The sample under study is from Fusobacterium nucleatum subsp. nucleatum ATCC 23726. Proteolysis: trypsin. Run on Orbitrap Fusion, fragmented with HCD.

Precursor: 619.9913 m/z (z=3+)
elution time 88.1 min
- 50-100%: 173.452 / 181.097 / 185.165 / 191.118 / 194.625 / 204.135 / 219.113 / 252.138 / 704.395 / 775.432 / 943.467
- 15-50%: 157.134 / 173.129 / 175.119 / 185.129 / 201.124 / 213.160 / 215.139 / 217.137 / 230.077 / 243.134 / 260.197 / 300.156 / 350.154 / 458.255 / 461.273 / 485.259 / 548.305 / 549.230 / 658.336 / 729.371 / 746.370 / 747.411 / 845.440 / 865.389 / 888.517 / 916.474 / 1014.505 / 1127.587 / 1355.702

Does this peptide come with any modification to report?
Yes (deamidation on N13).

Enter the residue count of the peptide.
Peptide length = 16 residues.

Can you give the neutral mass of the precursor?
The expression (m/z − 1.00728) × 3 evaluates to 1856.952 Da.

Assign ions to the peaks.
- y1, 175.119
- y3++, 194.625
- y4++, 252.138
- y8++, 458.255
- b5, 658.336
- b6, 729.371
- b8, 943.467
- b9, 1014.505
- b10, 1127.587
- b12, 1355.702
- y4-H2O, 485.259
- internal-EAV, 300.156

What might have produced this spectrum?
RMLQEAVDALIDN(deam)GRR
ID confidence: 98%

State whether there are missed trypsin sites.
2 skipped, after R1 and R15.

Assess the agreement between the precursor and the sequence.
The deviation from the calculated m/z of 619.9915 is -0.3 ppm.

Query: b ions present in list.
b5, b6, b8, b9, b10 and b12.